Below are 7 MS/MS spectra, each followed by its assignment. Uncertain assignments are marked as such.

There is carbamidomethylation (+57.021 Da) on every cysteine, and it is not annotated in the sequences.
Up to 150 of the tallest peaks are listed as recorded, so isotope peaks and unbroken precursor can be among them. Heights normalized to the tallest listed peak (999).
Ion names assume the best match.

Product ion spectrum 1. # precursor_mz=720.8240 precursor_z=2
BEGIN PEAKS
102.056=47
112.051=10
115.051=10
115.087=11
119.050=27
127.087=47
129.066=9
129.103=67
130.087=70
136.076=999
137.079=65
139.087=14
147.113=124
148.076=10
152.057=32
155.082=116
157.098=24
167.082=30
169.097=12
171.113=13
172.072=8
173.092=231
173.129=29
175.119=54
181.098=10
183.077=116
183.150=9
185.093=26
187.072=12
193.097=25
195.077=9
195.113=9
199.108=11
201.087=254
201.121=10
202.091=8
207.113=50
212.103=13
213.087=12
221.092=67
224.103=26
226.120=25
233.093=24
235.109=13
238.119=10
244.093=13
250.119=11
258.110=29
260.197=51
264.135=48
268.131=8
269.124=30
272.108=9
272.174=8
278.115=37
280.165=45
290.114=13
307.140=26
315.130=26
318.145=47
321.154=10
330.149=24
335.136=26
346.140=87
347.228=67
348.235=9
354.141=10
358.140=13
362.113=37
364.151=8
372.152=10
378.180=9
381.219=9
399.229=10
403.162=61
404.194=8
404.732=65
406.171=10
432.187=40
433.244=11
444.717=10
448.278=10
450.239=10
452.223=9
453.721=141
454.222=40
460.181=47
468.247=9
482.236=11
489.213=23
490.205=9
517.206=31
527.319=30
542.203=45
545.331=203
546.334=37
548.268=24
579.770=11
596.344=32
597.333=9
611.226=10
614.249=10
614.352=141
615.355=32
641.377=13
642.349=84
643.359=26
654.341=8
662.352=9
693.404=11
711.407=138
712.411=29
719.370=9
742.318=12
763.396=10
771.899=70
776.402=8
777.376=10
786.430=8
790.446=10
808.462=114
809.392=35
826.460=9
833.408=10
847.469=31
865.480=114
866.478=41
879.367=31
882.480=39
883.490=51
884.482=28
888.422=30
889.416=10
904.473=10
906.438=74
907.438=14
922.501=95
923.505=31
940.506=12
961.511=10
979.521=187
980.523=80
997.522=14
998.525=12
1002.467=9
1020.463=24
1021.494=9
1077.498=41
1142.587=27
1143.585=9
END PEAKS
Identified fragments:
147.11  y1 +K
260.20  y2 +L
347.23  y3 +S
448.28  y4 +T
545.33  y5 +P
906.44  y8 +PPS[+79.9663]
453.72  y8++
482.24  y9++ +G
1077.50  y11 +GG
201.09  b2 +EA
364.15  b3 +Y
129.10  y1-H2O
130.09  y1-NH3
527.32  y5-H2O
614.35  y6-H3PO4
711.41  y7-H3PO4
808.46  y8-H3PO4
888.42  y8-H2O
404.73  y8-H3PO4++
444.72  y8-H2O++
865.48  y9-H3PO4
433.24  y9-H3PO4++
922.50  y10-H3PO4
1002.47  y10-H2O
979.52  y11-H3PO4
1142.59  y12-H3PO4
183.08  b2-H2O
346.14  b3-H2O
403.16  b4-H2O
460.18  b5-H2O
517.21  b6-H2O
102.06  a1
173.09  a2
115.05  internal-GG
127.09  internal-GP-CO
155.08  internal-GP
171.11  internal-PT-CO
172.07  internal-GGG
181.10  internal-PT-H2O
193.10  internal-YG-CO
195.11  internal-PP
199.11  internal-PT
207.11  internal-AY-CO
212.10  internal-GGP
221.09  internal-YG
235.11  internal-AY
269.12  internal-GGGP
278.12  internal-YGG
335.14  internal-YGGG
362.11  internal-PPS[+79.9663]
136.08  imm. Y
137.08  imm. Y isotope
202.09  b2 isotope
348.24  y3 isotope
454.22  y8++ isotope
546.33  y5 isotope
615.36  y6-H3PO4 isotope
712.41  y7-H3PO4 isotope
866.48  y9-H3PO4 isotope
907.44  y8 isotope
923.51  y10-H3PO4 isotope
980.52  y11-H3PO4 isotope
1143.59  y12-H3PO4 isotope
Proposed sequence: EAYGGGPPS[+79.9663]PTSLK (secure)

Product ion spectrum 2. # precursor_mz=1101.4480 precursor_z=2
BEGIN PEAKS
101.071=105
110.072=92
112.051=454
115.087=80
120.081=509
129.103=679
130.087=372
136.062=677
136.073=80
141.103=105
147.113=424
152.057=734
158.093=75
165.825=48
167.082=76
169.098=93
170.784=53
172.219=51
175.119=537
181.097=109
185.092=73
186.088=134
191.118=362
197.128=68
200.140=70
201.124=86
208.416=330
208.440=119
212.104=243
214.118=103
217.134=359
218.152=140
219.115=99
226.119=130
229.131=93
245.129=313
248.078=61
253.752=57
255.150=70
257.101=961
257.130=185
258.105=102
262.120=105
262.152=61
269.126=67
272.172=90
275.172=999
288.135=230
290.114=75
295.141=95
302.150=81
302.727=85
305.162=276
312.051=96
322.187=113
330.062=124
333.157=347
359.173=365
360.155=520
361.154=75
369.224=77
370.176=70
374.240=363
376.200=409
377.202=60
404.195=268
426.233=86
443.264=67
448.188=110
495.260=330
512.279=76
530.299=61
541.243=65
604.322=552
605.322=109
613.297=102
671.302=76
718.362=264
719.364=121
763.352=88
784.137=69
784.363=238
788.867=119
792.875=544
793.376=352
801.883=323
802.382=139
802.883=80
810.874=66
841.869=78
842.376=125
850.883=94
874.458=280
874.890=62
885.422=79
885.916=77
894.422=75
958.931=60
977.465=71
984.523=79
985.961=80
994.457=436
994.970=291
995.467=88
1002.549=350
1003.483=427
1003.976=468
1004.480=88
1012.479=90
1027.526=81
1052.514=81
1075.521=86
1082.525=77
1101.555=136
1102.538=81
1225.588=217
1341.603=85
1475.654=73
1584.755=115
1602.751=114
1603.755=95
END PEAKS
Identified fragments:
147.11  y1 +K
218.15  y2 +A
275.17  y3 +G
374.24  y4 +V
541.24  y5 +S[+79.9663]
219.12  b2 +AF
333.16  b4 +GG
404.20  b5 +A
763.35  b8 +PFD
129.10  y1-H2O
130.09  y1-NH3
200.14  y2-H2O
201.12  y2-NH3
443.26  y5-H3PO4
530.30  y6-H3PO4
1002.55  y10-H3PO4
1082.53  y10-H2O
1341.60  y13-H3PO4
671.30  y13-H3PO4++
850.88  y16-H3PO4++
191.12  a2
305.16  a4
376.20  a5
186.09  internal-GGA
226.12  internal-GAP
262.12  internal-FGG
360.16  internal-PFD
101.07  imm. Q
120.08  imm. F
377.20  a5 isotope
Proposed sequence: AFGGAPFDGS[+79.9663]DRSQTSS[+79.9663]VGAK (uncertain) or AFGGAPFDGS[+79.9663]DRSQTS[+79.9663]SVGAK (outside chance) or AFGGAPFDGSDRS[+79.9663]QTSS[+79.9663]VGAK (outside chance) or AFGGAPFDGS[+79.9663]DRS[+79.9663]QTSSVGAK (outside chance)
These differ only in where the modification sits.

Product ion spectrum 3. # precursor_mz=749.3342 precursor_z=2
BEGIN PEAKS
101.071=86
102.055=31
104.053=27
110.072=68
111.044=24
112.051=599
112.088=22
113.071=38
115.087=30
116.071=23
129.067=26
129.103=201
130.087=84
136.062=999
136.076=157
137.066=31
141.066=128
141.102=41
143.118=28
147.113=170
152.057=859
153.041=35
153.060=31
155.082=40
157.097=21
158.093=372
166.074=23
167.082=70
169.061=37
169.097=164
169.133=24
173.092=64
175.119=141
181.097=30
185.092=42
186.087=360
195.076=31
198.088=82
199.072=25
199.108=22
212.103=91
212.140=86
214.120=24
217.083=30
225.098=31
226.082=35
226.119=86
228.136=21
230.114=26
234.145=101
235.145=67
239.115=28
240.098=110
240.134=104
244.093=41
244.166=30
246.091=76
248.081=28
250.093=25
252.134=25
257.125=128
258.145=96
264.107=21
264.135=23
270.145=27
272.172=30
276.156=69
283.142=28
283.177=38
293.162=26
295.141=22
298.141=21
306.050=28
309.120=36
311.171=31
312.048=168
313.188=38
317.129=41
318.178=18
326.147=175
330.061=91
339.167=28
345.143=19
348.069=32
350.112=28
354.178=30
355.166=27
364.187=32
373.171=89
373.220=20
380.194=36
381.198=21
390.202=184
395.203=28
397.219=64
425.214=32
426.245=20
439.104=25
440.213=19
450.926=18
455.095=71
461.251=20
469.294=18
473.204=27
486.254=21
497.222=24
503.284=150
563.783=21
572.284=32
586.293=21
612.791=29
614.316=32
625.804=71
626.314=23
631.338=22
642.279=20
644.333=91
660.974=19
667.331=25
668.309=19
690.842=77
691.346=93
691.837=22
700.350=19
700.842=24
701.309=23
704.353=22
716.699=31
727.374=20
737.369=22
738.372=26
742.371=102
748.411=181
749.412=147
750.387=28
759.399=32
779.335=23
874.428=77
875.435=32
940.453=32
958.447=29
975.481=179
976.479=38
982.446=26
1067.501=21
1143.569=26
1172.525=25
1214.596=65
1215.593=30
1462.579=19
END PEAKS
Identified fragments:
147.11  y1 +K
276.16  y2 +E
390.20  y3 +N
503.28  y4 +L
631.34  y5 +Q
759.40  y6 +Q
874.43  y7 +D
975.48  y8 +T
186.09  b2 +NA
257.13  b3 +A
129.10  y1-H2O
130.09  y1-NH3
258.15  y2-H2O
373.17  y3-NH3
486.25  y4-NH3
614.32  y5-NH3
742.37  y6-NH3
958.45  y8-NH3
1143.57  y10-H3PO4
572.28  y10-H3PO4++
1214.60  y11-H3PO4
169.06  b2-NH3
239.12  b3-H2O
240.10  b3-NH3
326.15  b4-H3PO4
425.21  b5-H3PO4
158.09  a2
700.35  prec-H3PO4++
345.14  internal-TDQ
101.07  imm. Q
102.06  imm. E
875.44  y7 isotope
976.48  y8 isotope
1215.59  y11-H3PO4 isotope
Proposed sequence: NAAS[+79.9663]VTDQQLNEK (secure)

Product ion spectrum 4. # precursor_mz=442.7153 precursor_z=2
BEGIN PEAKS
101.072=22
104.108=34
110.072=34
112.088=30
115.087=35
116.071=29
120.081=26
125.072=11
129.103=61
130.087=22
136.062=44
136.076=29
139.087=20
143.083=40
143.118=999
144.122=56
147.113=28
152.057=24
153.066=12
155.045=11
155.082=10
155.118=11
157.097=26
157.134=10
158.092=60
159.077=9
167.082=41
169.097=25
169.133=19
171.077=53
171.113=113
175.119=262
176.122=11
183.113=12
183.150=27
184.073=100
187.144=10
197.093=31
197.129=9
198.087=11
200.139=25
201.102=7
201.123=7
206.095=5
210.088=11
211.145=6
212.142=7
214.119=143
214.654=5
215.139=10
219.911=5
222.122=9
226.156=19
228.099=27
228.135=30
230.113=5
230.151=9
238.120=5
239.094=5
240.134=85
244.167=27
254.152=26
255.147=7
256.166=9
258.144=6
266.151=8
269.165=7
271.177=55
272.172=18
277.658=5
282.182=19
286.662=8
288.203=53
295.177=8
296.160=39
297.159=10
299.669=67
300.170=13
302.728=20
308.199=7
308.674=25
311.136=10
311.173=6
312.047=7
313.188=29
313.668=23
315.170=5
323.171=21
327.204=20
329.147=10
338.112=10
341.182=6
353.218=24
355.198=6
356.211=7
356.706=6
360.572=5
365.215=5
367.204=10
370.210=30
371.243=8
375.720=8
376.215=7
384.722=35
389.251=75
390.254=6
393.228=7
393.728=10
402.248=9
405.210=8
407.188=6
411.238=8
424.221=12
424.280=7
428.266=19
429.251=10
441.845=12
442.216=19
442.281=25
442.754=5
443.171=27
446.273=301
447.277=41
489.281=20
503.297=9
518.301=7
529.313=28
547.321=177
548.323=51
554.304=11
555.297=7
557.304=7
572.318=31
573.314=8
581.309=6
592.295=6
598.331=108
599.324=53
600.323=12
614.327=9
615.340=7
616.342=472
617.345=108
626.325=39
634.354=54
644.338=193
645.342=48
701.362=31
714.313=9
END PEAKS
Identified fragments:
175.12  y1 +R
288.20  y2 +L
389.25  y3 +T
446.27  y4 +G
547.32  y5 +T
714.31  y6 +S[+79.9663]
171.11  b2 +GI
338.11  b3 +S[+79.9663]
158.09  y1-NH3
271.18  y2-NH3
371.24  y3-H2O
428.27  y4-H2O
429.25  y4-NH3
529.31  y5-H2O
616.34  y6-H3PO4
308.67  y6-H3PO4++
365.22  y7-H3PO4++
240.13  b3-H3PO4
341.18  b4-H3PO4
143.12  a2
393.73  prec-H3PO4++
159.08  internal-TG
187.14  internal-TL-CO
197.13  internal-TL-H2O
215.14  internal-TL
112.09  imm. R-NH3
144.12  a2 isotope
176.12  y1 isotope
390.25  y3 isotope
447.28  y4 isotope
548.32  y5 isotope
617.35  y6-H3PO4 isotope
Proposed sequence: GIS[+79.9663]TGTLR (secure)

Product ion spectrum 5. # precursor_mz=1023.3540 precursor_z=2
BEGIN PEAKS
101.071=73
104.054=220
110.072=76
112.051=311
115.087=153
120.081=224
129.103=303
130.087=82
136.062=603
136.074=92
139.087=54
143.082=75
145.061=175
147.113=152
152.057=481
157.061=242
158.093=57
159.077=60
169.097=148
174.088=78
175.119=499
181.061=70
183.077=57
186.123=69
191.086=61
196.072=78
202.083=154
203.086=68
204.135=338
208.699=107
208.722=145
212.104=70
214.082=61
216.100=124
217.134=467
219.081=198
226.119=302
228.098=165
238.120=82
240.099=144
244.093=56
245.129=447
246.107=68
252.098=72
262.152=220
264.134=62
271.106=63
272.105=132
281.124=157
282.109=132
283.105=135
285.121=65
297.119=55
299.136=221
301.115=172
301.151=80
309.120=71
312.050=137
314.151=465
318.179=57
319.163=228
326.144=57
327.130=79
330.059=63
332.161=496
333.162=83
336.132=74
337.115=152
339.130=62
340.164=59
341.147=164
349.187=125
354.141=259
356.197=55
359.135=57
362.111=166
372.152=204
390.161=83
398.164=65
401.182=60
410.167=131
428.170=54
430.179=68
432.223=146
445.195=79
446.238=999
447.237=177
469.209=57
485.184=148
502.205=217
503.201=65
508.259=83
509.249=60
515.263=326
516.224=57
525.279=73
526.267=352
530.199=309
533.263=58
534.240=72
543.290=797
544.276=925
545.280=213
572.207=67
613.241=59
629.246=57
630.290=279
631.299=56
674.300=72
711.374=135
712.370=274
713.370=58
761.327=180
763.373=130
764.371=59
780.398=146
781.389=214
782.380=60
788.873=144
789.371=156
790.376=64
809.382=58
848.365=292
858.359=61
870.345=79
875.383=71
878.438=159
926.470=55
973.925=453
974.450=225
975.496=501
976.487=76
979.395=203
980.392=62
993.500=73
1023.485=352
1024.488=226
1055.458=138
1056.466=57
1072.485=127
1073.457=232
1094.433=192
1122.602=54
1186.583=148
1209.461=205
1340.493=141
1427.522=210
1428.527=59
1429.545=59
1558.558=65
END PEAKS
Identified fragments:
175.12  y1 +R
262.15  y2 +S
349.19  y3 +S
446.24  y4 +P
613.24  y5 +S[+79.9663]
145.06  b2 +GS
390.16  b5 +SSA
158.09  y1-NH3
245.13  y2-NH3
332.16  y3-NH3
515.26  y5-H3PO4
630.29  y6-H3PO4
761.33  y7-H3PO4
848.37  y8-H3PO4
979.40  y9-H3PO4
1094.43  y10-H3PO4
1209.46  y11-H3PO4
1340.49  y12-H3PO4
1427.52  y13-H3PO4
1558.56  y14-H3PO4
214.08  b3-H2O
301.12  b4-H2O
372.15  b5-H2O
503.20  b6-H2O
228.10  internal-SSA-H2O
246.11  internal-SSA
104.05  imm. M
333.16  y3-NH3 isotope
447.24  y4 isotope
631.30  y6-H3PO4 isotope
980.39  y9-H3PO4 isotope
1428.53  y13-H3PO4 isotope
Proposed sequence: GSSSAMSMDDMSMDS[+79.9663]PSSR (secure)

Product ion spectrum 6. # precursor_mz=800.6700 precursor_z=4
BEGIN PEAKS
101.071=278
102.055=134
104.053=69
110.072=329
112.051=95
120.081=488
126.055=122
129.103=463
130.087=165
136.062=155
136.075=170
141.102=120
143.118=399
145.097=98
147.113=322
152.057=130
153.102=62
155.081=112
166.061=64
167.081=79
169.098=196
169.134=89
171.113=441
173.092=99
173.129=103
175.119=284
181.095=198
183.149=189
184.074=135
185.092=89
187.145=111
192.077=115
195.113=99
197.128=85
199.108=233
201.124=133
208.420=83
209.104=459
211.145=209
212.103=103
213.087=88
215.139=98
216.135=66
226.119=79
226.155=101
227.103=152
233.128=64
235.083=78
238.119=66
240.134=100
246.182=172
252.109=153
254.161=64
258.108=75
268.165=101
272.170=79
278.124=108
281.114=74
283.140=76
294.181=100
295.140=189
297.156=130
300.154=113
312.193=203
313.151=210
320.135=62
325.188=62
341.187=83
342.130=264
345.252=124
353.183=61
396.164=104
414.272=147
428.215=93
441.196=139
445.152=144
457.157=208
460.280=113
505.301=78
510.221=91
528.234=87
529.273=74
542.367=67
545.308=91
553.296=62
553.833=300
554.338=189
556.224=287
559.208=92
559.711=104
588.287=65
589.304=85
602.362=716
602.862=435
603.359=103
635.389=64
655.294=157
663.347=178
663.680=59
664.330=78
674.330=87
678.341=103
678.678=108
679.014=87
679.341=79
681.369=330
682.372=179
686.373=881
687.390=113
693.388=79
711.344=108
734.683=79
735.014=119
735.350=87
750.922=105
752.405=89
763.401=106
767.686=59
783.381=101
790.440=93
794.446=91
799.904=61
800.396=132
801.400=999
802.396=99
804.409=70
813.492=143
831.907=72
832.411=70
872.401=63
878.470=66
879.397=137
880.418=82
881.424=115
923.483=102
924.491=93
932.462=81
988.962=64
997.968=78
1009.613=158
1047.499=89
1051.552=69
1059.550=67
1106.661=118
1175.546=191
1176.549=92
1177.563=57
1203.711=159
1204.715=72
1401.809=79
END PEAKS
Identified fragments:
147.11  y1 +K
246.18  y2 +V
414.27  y4 +PA
542.37  y5 +K
813.49  y8 +AAE
1009.61  y10 +PV
505.30  y10++
1106.66  y11 +P
553.83  y11++
1203.71  y12 +P
602.36  y12++
1401.81  y14 +PT
879.40  b8
1047.50  b10 +PA
1175.55  b11 +Q
129.10  y1-H2O
130.09  y1-NH3
878.47  b9-H3PO4
101.07  imm. Q
102.06  imm. E
554.34  y11++ isotope
602.86  y12++ isotope
603.36  y12++ 2nd isotope
1176.55  b11 isotope
1204.72  y12 isotope
Proposed sequence: SAQSS[+79.9663]PKLPAQPTNPLTPTPPPVAAEKPAVK (uncertain) or SAQS[+79.9663]SPKLPAQPTNPLTPTPPPVAAEKPAVK (outside chance) or S[+79.9663]AQSSPKLPAQPTNPLTPTPPPVAAEKPAVK (outside chance)
These differ only in where the modification sits.

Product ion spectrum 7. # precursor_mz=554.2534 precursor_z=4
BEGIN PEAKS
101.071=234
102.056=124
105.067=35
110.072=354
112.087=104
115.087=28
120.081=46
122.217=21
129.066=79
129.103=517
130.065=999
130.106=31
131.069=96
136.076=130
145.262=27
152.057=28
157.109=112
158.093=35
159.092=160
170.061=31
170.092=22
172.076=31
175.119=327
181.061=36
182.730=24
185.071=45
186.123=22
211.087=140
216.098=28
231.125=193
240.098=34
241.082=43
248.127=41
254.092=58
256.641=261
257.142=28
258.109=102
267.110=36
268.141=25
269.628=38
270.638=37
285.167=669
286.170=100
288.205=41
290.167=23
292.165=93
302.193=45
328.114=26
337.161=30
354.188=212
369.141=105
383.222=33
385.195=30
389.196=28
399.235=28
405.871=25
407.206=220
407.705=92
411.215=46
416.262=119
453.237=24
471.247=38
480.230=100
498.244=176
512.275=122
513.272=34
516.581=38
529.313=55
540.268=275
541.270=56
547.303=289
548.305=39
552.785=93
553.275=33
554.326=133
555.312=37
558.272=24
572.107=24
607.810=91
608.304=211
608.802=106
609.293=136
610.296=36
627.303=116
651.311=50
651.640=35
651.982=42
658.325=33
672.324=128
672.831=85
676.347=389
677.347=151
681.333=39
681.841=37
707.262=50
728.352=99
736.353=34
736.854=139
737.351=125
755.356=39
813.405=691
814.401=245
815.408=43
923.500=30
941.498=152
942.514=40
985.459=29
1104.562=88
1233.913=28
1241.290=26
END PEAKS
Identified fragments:
175.12  y1 +R
288.21  y2 +L
416.26  y3 +Q
547.30  y4 +M
676.35  y5 +E
813.41  y6 +H
407.21  y6++
941.50  y7 +K
1104.56  y8 +Y
681.33  y10++ +EQ
285.17  b2 +RQ
157.11  y1-H2O
158.09  y1-NH3
399.24  y3-NH3
607.81  y9-H2O++
608.30  y9-NH3++
672.32  y10-H2O++
736.35  y11-H2O++
736.85  y11-NH3++
268.14  b2-NH3
354.19  b3-H3PO4
540.27  b4-H3PO4
270.64  b4-H3PO4++
627.30  b5-H3PO4
707.26  b5-H2O
755.36  b6-H3PO4
216.10  internal-SQ
240.10  internal-QE-H2O
258.11  internal-QE
267.11  internal-HE
292.17  internal-YK
101.07  imm. Q
102.06  imm. E
110.07  imm. H
112.09  imm. R-NH3
136.08  imm. Y
159.09  imm. W
286.17  b2 isotope
407.71  y6++ isotope
541.27  b4-H3PO4 isotope
548.31  y4 isotope
608.80  y9-NH3++ isotope
672.83  y10-H2O++ isotope
677.35  y5 isotope
681.84  y10++ isotope
737.35  y11-NH3++ isotope
814.40  y6 isotope
815.41  y6 2nd isotope
Proposed sequence: RQS[+79.9663]WSQEQYKHEMQLR (secure)

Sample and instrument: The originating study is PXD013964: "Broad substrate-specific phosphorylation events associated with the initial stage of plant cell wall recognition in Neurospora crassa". Sample organism: Neurospora crassa. Proteolysis was carried out with trypsin. Measurements were performed with Q Exactive as the instrument.